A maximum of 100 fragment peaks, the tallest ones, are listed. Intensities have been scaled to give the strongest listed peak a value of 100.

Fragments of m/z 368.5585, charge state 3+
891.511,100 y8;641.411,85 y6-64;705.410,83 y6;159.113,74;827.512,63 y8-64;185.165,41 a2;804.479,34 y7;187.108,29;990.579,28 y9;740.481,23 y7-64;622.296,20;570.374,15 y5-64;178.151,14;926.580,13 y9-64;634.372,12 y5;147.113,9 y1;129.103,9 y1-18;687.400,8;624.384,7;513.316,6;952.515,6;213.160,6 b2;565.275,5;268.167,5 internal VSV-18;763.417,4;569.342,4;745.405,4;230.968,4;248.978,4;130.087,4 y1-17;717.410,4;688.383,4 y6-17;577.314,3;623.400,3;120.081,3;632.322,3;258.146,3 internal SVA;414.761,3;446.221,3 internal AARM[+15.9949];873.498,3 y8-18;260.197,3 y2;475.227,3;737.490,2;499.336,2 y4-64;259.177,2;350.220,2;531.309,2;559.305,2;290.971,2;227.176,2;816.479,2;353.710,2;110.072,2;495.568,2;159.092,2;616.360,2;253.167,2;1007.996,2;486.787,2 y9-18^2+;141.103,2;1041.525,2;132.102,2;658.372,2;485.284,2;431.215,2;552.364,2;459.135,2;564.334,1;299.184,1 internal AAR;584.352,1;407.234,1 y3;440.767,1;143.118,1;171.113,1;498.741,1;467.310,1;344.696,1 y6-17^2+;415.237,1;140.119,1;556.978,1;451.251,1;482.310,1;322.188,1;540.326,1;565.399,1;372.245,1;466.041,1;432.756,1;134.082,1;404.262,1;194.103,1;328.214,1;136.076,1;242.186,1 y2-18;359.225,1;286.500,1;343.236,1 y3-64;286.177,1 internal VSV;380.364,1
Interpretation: IVSVAARM[+15.9949]LK [confident, 99%]
PTMs: oxidation on M8 | Calculated monoisotopic mass: 1102.6533 Da | Precursor error: +0.4 ppm | Backbone bonds with an ion: 8 of 9 | Taxon: Homo sapiens | Neutral mass: 1102.654 Da

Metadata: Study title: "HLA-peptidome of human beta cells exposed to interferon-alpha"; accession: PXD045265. Species sampled: Homo sapiens. Immunopeptidomics of the human ECN90 beta-cell line, resting or exposed to interferon-alpha, to see how the cytokine changes the HLA class I peptide repertoire. Only interferon-alpha-treated runs are present in this subset, with biological replicates split into odd and even HPLC fractions. Experimental condition: strain: ECN90 beta-cell line; material: pancreatic beta cells; treatment: interferon-alpha; fraction: even HPLC fractions pool. The peptides were analyzed without enzymatic digestion. Instrument = Q Exactive HF.